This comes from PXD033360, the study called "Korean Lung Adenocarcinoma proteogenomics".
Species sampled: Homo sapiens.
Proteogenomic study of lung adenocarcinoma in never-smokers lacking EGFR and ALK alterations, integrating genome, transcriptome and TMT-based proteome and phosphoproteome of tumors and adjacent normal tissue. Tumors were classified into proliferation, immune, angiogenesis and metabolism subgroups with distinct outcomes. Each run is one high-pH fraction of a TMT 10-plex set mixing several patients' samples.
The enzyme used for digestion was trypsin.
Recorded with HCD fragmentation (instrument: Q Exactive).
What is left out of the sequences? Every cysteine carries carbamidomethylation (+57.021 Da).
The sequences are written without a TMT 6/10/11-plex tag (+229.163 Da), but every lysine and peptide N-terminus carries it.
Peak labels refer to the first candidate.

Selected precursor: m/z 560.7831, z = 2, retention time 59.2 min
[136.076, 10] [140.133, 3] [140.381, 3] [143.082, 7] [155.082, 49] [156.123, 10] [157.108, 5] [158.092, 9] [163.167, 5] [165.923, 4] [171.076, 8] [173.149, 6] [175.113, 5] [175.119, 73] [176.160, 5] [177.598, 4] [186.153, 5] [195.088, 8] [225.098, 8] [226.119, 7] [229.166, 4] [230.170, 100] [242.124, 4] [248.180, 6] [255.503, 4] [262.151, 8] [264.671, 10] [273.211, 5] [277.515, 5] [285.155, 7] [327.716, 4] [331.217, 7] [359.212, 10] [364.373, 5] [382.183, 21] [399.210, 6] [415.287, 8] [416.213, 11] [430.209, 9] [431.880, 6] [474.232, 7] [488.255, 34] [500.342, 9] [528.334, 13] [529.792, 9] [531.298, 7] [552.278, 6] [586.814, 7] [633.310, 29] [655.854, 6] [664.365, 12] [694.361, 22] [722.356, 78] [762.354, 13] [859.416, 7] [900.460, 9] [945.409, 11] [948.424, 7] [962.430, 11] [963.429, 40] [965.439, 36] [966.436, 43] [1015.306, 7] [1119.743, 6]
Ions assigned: y1 (175.119) | y2 (262.151) | y3 (399.210) | y5 (633.310) | y6 (762.354) | b1 (359.212) | b2 (488.255) | b4 (722.356) | b5 (859.416) | b5(2+) (430.209) | y1-H2O (157.108) | y1-NH3 (158.092) | y3-NH3 (382.183) | a1 (331.217) | a3 (531.298) | a4 (694.361) | Y immonium (136.076) | whole tag (230.170)
Interpretation: EEAYHSR, 0.95
Theoretical neutral mass: 1119.5512 Da
Intensity explained: 50%
Backbone bonds with an ion: 5 of 6
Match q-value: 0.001
Protein match: Heterogeneous nuclear ribonucleoprotein U-like protein 2 (HNRNPUL2, Q1KMD3)
Location: 219-225
Species: Homo sapiens
Precursor neutral mass: 1119.552 Da